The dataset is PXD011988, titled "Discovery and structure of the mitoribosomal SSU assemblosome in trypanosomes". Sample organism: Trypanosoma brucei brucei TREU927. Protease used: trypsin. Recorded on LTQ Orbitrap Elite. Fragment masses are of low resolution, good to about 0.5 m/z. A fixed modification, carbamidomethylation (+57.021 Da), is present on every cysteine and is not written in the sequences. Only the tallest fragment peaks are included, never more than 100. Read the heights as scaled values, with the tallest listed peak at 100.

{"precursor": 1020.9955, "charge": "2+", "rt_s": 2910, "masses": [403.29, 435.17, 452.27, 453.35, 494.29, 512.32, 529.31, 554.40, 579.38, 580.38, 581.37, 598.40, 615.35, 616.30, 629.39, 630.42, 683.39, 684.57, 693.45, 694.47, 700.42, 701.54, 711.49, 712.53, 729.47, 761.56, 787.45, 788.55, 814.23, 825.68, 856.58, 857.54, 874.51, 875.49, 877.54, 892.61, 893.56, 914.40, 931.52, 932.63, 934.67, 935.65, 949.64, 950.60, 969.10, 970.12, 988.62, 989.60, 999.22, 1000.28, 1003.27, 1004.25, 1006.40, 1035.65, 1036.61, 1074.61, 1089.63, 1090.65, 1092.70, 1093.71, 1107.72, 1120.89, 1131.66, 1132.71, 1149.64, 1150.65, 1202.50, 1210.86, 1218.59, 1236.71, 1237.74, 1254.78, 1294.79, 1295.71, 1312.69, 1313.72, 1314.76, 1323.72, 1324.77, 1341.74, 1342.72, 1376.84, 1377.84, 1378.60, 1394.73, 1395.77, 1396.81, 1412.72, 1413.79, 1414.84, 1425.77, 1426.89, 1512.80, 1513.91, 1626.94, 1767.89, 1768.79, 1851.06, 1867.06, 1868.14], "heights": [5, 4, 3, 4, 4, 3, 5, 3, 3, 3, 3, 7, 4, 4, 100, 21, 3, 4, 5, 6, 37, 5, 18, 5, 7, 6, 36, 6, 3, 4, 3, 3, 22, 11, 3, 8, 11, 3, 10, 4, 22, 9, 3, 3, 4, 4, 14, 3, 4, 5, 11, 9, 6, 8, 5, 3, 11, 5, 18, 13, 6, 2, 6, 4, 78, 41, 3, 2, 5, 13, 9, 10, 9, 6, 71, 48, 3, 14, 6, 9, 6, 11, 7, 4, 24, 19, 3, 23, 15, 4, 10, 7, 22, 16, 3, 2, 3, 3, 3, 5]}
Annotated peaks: 403.29 [y3], 629.39 [y5], 700.42 [y6], 787.45 [y7], 934.67 [y8], 1035.65 [y9], 1092.70 [y10], 1149.64 [y11], 1312.69 [y12], 1425.77 [y13], 1512.80 [y14], 877.54 [y16++], 529.31 [b5], 729.47 [b7], 892.61 [b8], 949.64 [b9], 1006.40 [b10], 1107.72 [b11], 1254.78 [b12], 1341.74 [b13], 1412.72 [b14], 1767.89 [b17], 1867.06 [b18], 683.39 [y6-NH3], 1074.61 [y10-H2O], 1131.66 [y11-H2O], 512.32 [b5-NH3], 598.40 [b6-H2O], 711.49 [b7-H2O], 874.51 [b8-H2O], 931.52 [b9-H2O], 988.62 [b10-H2O], 1089.63 [b11-H2O], 1236.71 [b12-H2O], 1323.72 [b13-H2O], 1394.73 [b14-H2O], 630.42 [y5 isotope], 788.55 [y7 isotope], 935.65 [y8 isotope], 1036.61 [y9 isotope], 1093.71 [y10 isotope], 1132.71 [y11-H2O isotope], 1150.65 [y11 isotope], 1237.74 [b12-H2O isotope], 1313.72 [y12 isotope], 1342.72 [b13 isotope], 1395.77 [b14-H2O isotope], 1413.79 [b14 isotope], 1426.89 [y13 isotope], 1513.91 [y14 isotope], 1768.79 [b17 isotope]
Peptide matches:
1. GTEQLSIYGGTFSAPEEVR: 99%
Calculated mass: 2039.9800 Da | Mass error: -1.7 ppm | Matched intensity: 79% | Bonds covered: 14 of 18 | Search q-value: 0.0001 | Taxon: Trypanosoma brucei | Observed mass: 2039.976 Da